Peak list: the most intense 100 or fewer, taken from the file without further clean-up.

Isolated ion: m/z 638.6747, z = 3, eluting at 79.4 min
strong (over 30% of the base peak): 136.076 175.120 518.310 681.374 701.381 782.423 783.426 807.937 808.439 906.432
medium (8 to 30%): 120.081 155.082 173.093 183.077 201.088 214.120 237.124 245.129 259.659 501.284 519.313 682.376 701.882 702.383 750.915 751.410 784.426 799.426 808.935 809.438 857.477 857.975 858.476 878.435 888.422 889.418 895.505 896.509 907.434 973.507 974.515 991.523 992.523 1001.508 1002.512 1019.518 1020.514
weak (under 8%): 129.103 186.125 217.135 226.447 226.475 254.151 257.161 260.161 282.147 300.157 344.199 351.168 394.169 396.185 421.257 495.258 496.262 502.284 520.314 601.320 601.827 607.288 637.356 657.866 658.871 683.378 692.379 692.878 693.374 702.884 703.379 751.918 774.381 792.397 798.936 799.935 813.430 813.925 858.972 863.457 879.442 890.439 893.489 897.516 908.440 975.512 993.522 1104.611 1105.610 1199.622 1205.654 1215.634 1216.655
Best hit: not identified

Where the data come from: The protease used was trypsin. Fragmentation was carried out by HCD.